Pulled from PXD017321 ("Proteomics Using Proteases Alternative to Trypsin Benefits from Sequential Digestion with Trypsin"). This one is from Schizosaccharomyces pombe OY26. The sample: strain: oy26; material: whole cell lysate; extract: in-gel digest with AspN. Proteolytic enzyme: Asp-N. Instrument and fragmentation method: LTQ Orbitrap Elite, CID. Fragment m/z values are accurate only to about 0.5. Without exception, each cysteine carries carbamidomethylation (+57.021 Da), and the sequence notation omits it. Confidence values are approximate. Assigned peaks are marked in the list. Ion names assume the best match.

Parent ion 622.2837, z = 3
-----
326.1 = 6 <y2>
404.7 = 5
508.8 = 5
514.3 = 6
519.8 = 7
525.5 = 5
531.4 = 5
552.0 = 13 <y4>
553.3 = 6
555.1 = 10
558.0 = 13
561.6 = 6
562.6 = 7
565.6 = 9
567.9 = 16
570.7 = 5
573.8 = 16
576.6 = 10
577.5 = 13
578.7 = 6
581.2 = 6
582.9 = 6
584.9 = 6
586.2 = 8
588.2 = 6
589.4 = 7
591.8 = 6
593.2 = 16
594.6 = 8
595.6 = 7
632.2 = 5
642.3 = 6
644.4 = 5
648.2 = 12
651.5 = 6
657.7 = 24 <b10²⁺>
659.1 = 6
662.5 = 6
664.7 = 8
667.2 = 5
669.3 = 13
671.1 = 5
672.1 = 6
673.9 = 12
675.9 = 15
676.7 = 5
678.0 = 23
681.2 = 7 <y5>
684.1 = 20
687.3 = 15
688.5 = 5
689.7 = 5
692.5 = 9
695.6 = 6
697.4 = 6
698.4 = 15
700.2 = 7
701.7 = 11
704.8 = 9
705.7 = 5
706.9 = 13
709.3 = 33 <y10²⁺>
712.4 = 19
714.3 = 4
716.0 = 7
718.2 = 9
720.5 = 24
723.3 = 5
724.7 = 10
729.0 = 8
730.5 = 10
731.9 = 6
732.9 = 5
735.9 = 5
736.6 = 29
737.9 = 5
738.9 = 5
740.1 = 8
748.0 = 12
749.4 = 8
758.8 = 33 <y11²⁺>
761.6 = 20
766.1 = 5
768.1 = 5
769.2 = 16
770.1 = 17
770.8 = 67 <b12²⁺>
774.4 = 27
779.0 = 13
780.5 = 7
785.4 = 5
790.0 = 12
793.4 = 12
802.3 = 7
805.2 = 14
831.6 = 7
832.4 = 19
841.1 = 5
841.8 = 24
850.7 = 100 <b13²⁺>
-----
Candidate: DSM(ox)VYRLFREPECF 0.99
Formula: C82H121N21O25S2; Calculated mass: 1863.8284 Da; Precursor mass error: +0.5 ppm; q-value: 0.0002; Organism: Schizosaccharomyces pombe; Precursor neutral mass: 1863.829 Da; Order not shown by the fragments: D1-M3, Y5-R9, P11-E12